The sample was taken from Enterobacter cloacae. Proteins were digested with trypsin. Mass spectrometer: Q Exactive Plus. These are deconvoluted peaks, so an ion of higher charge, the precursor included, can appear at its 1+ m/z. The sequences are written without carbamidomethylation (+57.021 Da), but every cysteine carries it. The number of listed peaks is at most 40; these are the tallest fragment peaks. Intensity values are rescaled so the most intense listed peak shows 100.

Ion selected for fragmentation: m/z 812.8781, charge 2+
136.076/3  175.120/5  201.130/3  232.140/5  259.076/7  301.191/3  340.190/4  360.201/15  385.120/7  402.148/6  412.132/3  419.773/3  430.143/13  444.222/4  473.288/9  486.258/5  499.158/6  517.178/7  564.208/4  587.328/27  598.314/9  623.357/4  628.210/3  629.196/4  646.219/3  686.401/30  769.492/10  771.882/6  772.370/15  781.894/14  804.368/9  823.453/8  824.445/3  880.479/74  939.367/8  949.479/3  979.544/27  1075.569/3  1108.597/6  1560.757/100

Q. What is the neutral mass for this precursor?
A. 1623.742 Da, which is the difference m/z − 1.00728 multiplied by 2.

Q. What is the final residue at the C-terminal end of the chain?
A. R = arginine.

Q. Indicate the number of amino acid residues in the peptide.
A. Length: 16 residues.

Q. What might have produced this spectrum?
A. [-17.0265]-QM[+15.9949]GNSEVGHVNLGAGR
Match confidence: almost certain

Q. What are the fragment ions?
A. 880.479 = y9; 686.401 = y7; 979.544 = y10; 587.328 = y6; 360.201 = y4; 430.143 = b4; 598.314 = y12^2+; 804.368 = precursor-17^2+; 473.288 = y5; 823.453 = y8; 939.367 = b9; 517.178 = b5; 259.076 = b2; 499.158 = b5-18; 1108.597 = y11; 402.148 = a4; 232.140 = y2; 175.120 = y1; 629.196 = b6-17; 628.210 = b6-18; 646.219 = b6; 412.132 = b4-18

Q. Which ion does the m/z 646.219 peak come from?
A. It is b6 at m/z 646.219: the first 6 residues (QMGNSE), charge 1+.